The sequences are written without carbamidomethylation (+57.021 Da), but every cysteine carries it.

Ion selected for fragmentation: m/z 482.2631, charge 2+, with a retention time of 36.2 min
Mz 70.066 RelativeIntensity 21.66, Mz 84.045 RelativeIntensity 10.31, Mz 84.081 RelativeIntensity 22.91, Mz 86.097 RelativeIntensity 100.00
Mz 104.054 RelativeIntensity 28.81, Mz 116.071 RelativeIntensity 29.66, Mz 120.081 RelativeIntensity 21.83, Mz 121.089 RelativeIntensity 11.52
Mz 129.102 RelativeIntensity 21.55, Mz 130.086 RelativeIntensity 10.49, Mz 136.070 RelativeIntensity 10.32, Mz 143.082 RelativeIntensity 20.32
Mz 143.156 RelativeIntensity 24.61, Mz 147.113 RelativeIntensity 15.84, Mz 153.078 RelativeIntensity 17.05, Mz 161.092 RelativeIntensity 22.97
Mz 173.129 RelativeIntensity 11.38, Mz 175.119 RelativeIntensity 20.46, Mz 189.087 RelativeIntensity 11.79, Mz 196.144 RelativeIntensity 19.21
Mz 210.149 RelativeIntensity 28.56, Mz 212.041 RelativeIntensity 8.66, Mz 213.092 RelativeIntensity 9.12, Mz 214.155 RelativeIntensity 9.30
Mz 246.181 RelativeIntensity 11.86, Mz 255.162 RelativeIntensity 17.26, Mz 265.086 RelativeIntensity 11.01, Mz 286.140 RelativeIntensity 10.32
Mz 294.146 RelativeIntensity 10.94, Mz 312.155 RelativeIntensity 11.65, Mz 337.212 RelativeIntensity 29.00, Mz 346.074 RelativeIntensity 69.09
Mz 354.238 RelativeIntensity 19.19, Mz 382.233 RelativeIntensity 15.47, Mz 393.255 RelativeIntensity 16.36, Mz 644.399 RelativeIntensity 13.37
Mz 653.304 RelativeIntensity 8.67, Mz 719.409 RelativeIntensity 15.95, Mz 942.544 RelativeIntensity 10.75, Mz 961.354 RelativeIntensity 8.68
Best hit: STMGDLLVK
Match confidence: high, 99%
Also possible: nothing close
Mods: none
Chemical formula: C41H74N10O14S
Theoretical neutral mass: 962.5107 Da
Mass error: +1.0 ppm
Intensity explained: 34%
Bonds covered: 4 of 8
Residues the ladder does not order: S1-T2, G4-L7
Assigned peaks: 86.097: imm L/I | 104.054: imm M | 161.092: a2 | 84.081: imm K-NH3 | 129.102: y1-H2O | 147.113: y1 | 644.399: y6 | 246.181: y2 | 189.087: b2 | 130.086: y1-NH3 | 286.140: GDL internal

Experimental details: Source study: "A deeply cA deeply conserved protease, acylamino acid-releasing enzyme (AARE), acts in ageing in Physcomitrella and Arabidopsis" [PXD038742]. Conditions of this sample: organism: Physcomitrella patens. Digestion protease: trypsin. The instrument was Q Exactive.